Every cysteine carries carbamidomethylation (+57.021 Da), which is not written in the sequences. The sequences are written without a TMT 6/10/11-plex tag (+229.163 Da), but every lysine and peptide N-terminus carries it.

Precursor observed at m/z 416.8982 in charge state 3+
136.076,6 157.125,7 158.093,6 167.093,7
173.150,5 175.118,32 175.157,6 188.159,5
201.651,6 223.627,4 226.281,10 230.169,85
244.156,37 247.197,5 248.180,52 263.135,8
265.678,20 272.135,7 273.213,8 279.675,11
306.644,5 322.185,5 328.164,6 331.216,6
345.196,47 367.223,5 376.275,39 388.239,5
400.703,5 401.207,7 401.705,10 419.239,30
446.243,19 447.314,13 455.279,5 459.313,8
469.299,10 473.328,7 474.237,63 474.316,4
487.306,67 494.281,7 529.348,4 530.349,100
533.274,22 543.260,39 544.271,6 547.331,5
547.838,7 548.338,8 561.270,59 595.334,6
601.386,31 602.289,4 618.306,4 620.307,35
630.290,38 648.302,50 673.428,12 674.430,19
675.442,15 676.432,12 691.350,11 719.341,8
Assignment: DESSAAT[-18.0106]K
Estimated confidence: high
Monoisotopic mass: 1247.6763 Da | Mass error: -2.8 ppm | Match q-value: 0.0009 | Protein: Cytoskeleton-associated protein 2 (CKAP2, Q8WWK9) | Taxon: Homo sapiens | Residues the ladder does not order: none
Assigned peaks:
  230.169 tag ion
  265.678 y3++
  345.196 b1+
  376.275 y1+
  446.243 a2+
  459.313 y2+
  474.237 b2+
  530.349 y3+
  533.274 a3+
  543.260 b3-H2O+
  561.270 b3+
  601.386 y4+
  620.307 a4+
  630.290 b4-H2O+
  648.302 b4+
  719.341 b5+

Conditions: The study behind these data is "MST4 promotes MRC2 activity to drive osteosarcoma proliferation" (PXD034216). Source species: Homo sapiens. Digestion of the proteins employed trypsin. MS instrument: Orbitrap Fusion | fragmentation: HCD.